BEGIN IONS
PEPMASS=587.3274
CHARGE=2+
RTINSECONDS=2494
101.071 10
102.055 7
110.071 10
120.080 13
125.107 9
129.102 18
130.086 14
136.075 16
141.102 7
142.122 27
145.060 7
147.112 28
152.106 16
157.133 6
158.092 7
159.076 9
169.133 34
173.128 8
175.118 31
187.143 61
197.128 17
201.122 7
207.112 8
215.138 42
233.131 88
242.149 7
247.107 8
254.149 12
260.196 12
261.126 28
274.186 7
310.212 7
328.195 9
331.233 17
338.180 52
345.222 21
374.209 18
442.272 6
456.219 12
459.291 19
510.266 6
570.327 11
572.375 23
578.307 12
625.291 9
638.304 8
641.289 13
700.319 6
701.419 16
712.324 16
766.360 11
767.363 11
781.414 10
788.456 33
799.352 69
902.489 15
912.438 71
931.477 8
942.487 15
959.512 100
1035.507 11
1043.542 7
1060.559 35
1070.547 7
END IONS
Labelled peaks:
* 147.11 = y1
* 260.20 = y2
* 331.23 = y3
* 459.29 = y4
* 572.38 = y5
* 701.42 = y6
* 788.46 = y7
* 902.49 = y8
* 959.51 = y9
* 1060.56 = y10
* 215.14 = b2
* 129.10 = y1-18
* 130.09 = y1-17
* 942.49 = y9-17
* 1043.54 = y10-17
* 197.13 = b2-18
* 254.15 = b3-18
* 187.14 = a2
* 101.07 = imm. Q
* 102.06 = imm. E
Peptide matches:
1) LTGNSEIQAIK	0.99
Mods: none
Theoretical neutral mass: 1172.6401 Da
Bond coverage: 10 of 10
Observed mass: 1172.640 Da

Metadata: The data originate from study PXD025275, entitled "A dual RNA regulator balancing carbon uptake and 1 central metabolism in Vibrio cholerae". Origin (species): Vibrio cholerae O1 biovar El Tor str. N16961. Recorded for this sample: material: cell lysate immunoprecipitate; genotype: wild type with SPA-tagged vcdP over-expression plasmid; treatment: anti-FLAG pull-down; medium: LB; time: mid-log phase. Digestion protease: trypsin. Instrument and fragmentation method: Q Exactive Plus, HCD.